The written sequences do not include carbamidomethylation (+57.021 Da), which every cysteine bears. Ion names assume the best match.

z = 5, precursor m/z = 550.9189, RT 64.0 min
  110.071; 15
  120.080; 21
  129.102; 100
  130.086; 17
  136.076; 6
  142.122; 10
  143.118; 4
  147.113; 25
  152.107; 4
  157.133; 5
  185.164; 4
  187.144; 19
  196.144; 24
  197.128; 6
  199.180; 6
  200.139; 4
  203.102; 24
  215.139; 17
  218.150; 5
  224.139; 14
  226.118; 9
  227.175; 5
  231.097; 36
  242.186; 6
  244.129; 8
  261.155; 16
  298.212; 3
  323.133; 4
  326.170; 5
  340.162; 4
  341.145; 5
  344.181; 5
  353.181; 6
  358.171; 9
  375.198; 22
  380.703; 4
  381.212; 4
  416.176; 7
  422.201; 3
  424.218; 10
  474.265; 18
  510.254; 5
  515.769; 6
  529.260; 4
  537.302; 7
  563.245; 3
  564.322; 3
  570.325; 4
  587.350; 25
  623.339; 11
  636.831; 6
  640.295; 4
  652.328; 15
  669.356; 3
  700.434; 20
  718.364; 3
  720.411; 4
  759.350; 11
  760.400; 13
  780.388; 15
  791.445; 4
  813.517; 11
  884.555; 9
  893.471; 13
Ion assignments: 147.113 is y1 +K, 261.155 is y2 +N, 375.198 is y3 +N, 474.265 is y4 +V, 587.350 is y5 +L, 700.434 is y6 +I, 813.517 is y7 +L, 884.555 is y8 +A, 215.139 is b2 +IT, 344.181 is b3 +E, 510.254 is b9 2+, 129.102 is y1-H2O, 130.086 is y1-NH3, 244.129 is y2-NH3, 358.171 is y3-NH3, 570.325 is y5-NH3, 197.128 is b2-H2O, 326.170 is b3-H2O, 187.144 is a2, 298.212 is int ALI, 416.176 is int KDGD, 110.071 is Imm-H, 120.080 is Imm-F
Top hit: ITEIKDGDFKNLKNLHALILVNNK (prob. 0.90)
Elemental formula: C124H208N34O36
Error: +3.3 ppm
Bond coverage: 11 of 23
Protein's organism: Homo sapiens
Neutral mass: 2749.558 Da
Residues the ladder does not order: I1-T2, I4-F9, K10-H16

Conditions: Sample organism: Homo sapiens. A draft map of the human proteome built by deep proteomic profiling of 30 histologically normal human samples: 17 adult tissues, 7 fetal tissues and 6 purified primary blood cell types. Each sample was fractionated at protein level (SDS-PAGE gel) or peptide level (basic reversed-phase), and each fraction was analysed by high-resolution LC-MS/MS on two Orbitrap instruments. Recorded for this sample: clinical group: histologically normal; time: adult; material: rectum; extract: basic reversed-phase peptide fractionation; method: basic reversed-phase fractionation, LTQ Orbitrap Elite; fraction: 08. The peptides result from digestion with trypsin. Peptides were fragmented with HCD.